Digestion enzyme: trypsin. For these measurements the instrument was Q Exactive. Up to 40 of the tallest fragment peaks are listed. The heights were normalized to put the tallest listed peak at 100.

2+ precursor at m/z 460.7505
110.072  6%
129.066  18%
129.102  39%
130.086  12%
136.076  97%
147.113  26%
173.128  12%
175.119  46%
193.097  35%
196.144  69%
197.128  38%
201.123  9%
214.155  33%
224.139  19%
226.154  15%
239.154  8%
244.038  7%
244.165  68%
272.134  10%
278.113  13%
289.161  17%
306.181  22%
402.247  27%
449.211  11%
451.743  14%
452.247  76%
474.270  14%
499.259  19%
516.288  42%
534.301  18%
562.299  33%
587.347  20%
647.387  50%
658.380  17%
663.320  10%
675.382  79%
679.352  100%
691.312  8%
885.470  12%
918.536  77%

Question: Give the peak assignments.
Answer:
m/z 175.119: y(1)
m/z 289.161: y(2)
m/z 402.247: y(3)
m/z 516.288: y(4)
m/z 679.352: y(5)
m/z 272.134: y(2)-NH3
m/z 499.259: y(4)-NH3
m/z 224.139: b(2)-H2O
m/z 214.155: a(2)
m/z 451.743: prec-H2O++
m/z 278.113: internal-YN
m/z 136.076: Y immonium

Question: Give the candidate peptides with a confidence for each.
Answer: QIYNLNR, 99%